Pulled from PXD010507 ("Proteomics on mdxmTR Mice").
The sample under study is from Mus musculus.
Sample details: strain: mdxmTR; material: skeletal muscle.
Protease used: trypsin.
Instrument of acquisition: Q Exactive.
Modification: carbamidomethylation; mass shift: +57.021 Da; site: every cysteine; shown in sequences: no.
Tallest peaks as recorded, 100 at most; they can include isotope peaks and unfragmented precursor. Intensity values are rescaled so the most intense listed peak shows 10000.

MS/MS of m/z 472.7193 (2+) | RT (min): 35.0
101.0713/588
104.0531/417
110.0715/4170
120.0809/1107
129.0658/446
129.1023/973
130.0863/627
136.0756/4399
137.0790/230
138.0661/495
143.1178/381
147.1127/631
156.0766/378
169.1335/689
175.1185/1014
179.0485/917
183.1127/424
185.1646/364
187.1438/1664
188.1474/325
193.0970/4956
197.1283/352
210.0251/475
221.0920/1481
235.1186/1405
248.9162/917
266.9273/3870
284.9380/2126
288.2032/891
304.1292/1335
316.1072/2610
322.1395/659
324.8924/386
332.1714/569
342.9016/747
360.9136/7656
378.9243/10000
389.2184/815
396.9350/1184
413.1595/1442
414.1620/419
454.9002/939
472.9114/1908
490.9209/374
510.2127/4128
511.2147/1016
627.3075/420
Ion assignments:
mz,ion
179.0485,y1
316.1072,y2
413.1595,y3
510.2127,y4
221.0920,b2
322.1395,b3
304.1292,b3-18
193.0970,a2
332.1714,PPH internal
110.0715,imm H
136.0756,imm Y
137.0790,imm Y 13C
414.1620,y3 13C
511.2147,y4 13C
Best hit: GYTLPPHC (99%)
Modified residues: only the fixed ones | Monoisotopic mass: 943.4222 Da | Precursor error: +2.0 ppm | Bond coverage: 6 of 7 | Taxon: Mus musculus | Neutral mass: 943.424 Da | Termini: one end was not made by the enzyme